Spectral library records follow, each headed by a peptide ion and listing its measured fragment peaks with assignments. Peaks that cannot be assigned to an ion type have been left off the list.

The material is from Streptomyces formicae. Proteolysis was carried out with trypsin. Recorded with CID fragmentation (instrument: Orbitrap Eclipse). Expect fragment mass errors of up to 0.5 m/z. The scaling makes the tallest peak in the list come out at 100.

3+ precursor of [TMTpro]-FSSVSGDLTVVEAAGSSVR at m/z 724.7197
274.1  9 [y2],
361.2  21 [y3],
448.2  46 [y4],
487.2  13 [y5-H2O],
505.3  76 [y5],
506.2  11 [y5 13C],
549.2  8 [b8^2+],
576.4  33 [y6],
590.8  25 [b9-H2O^2+],
599.8  18 [b9^2+],
640.4  90 [b10-H2O^2+],
647.3  21 [y7],
649.4  20 [b10^2+],
698.8  39 [b11^2+],
763.4  24 [b12^2+],
776.4  22 [y8],
798.9  100 [b13^2+],
834.4  80 [b14^2+],
862.9  49 [b15^2+],
875.5  41 [y9],
876.4  7 [y9 13C],
906.4  31 [b16^2+],
940.9  13 [b17-H2O^2+],
974.4  11 [y10],
990.5  18 [b18-H2O^2+],
1297.7  14 [b10]
Posterior probability: 0.99

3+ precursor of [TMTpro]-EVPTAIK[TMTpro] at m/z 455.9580
282.7  12 [y2^2+],
318.2  4 [y3^2+],
392.7  100 [b5-H2O^2+],
401.7  19 [b5^2+],
408.2  17 [y5-H2O^2+],
417.3  4 [y5^2+],
434.2  5 [b1],
450.0  41 [p-H2O^3+],
451.3  63 [y1],
452.3  5 [y1 13C],
533.3  18 [b2],
534.2  4 [b2 13C],
564.4  28 [y2],
565.3  6 [y2 13C],
731.4  5 [b4],
784.4  2 [b5-H2O],
802.4  24 [b5],
803.4  6 [b5 13C]
Posterior probability: 0.99